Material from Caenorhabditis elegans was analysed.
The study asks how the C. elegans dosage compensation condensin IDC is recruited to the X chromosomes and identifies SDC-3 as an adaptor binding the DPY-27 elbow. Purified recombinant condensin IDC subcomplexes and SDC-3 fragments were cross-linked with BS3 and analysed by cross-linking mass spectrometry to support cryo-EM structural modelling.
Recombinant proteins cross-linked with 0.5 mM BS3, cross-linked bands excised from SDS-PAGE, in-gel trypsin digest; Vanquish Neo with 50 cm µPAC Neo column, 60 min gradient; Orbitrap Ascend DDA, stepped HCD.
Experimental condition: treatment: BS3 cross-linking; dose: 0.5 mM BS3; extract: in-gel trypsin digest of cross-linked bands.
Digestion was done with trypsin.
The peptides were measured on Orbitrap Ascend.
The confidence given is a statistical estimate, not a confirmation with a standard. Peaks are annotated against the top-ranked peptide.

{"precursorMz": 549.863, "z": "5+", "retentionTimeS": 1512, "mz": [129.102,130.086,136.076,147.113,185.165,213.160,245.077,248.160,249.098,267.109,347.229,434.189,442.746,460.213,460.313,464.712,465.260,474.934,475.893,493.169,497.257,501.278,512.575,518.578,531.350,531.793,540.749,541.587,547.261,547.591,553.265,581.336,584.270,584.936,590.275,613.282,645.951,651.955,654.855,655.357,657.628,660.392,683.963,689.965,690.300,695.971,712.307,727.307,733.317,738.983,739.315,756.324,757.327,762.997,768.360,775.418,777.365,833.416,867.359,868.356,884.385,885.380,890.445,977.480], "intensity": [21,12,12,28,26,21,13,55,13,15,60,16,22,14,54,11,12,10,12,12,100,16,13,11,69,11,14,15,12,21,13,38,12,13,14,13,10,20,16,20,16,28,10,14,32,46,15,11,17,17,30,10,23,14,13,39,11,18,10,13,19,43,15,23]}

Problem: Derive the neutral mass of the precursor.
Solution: That works out to 2744.279 Da: (m/z − 1.00728) × 5.

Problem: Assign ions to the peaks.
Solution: 147.11 y1, 248.16 y2, 347.23 y3, 460.31 y4, 531.35 y5, 660.39 y6, 775.42 y7, 890.45 y8, 977.48 y9, 267.11 b2, 475.89 b13³⁺, 777.37 b14²⁺, 518.58 b14³⁺, 547.59 b15³⁺, 590.28 b16³⁺, 657.63 b18³⁺, 695.97 b19³⁺, 738.98 b20³⁺, 129.10 y1-H2O, 130.09 y1-NH3, 249.10 b2-H2O, 493.17 b4-H2O, 768.36 b14-H2O²⁺, 185.17 internal-LV-CO, 213.16 internal-LV, 245.08 internal-ED, 739.32 b20³⁺ 13C

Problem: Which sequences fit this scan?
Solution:
1. EHEDSKAANSKDIQSQSDDEALVTK	99%